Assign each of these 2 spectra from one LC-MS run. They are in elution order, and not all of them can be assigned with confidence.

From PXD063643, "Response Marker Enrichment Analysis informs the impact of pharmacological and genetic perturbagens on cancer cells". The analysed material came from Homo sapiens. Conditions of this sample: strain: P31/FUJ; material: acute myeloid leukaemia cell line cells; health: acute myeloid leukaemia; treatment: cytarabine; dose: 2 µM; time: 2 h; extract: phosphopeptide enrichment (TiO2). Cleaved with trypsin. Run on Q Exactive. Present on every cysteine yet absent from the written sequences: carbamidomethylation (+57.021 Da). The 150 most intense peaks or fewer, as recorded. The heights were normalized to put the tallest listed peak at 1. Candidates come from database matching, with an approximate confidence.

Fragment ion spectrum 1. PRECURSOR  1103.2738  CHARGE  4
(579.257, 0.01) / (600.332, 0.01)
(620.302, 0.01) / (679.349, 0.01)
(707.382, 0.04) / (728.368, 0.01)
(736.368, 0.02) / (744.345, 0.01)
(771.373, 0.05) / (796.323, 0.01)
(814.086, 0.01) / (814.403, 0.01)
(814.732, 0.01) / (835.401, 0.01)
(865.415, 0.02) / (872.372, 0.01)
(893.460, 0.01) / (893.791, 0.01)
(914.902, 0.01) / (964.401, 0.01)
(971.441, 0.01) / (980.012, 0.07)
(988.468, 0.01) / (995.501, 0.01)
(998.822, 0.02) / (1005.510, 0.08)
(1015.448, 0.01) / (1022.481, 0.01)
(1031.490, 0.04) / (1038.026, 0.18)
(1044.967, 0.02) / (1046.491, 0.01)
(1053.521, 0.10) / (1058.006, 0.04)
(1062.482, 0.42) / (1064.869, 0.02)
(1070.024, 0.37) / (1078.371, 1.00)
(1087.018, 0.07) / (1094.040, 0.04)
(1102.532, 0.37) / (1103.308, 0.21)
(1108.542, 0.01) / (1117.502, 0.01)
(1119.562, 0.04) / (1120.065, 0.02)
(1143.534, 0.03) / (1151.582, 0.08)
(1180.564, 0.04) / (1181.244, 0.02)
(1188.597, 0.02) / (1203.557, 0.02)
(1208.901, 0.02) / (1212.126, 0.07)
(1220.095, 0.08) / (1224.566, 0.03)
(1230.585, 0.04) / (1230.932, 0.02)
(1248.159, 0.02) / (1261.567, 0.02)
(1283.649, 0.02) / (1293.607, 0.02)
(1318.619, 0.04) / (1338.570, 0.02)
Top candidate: TGSSLLKEEEEDGQEGS[Phospho]IHNLPLVTSQRPFYDGPM[Oxidation]PTPR selected as M+2 (0.15); TGSS[Phospho]LLKEEEEDGQEGSIHNLPLVTSQRPFYDGPM[Oxidation]PTPR selected as M+2 (0.15); TGS[Phospho]SLLKEEEEDGQEGSIHNLPLVTSQRPFYDGPM[Oxidation]PTPR selected as M+2 (0.15); T[Phospho]GSSLLKEEEEDGQEGSIHNLPLVTSQRPFYDGPM[Oxidation]PTPR selected as M+2 (0.10)
Matched peaks (best match):
y18++ 1038.03
y20++ 1151.58
y21++ 1220.10
y7+ 771.37
b12+ 1318.62
y7-CH4SO+ 707.38
b11+ 1203.56
y11+ 1293.61

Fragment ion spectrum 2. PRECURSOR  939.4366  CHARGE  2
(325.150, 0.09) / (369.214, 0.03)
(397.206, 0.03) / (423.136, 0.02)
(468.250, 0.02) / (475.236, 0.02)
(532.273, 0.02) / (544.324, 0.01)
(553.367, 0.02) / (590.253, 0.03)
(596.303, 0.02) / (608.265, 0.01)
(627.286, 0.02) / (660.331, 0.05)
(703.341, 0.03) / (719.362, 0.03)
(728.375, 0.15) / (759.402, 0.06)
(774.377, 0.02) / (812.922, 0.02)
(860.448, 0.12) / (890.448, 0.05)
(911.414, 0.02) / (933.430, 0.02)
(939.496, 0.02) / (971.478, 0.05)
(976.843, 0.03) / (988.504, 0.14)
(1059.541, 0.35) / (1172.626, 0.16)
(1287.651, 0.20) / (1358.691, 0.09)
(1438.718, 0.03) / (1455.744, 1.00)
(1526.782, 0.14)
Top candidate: SS[Phospho]PAPADIAQTVQEDLR (0.80); S[Phospho]SPAPADIAQTVQEDLR (0.15)
Matched peaks (best match):
y13+ 1455.74
y9+ 1059.54
y11+ 1287.65
y10+ 1172.63
y13++ 728.38
y8+ 988.50
y14+ 1526.78
y7+ 860.45
b4-H3PO4+ 325.15
y12+ 1358.69
y6+ 759.40
y5+ 660.33
y8-NH3+ 971.48
prec-H3PO4++ 890.45
int(PADI) 397.21
y13-NH3+ 1438.72
y4+ 532.27
int(PADIAQ) 596.30
b7-H3PO4+ 608.27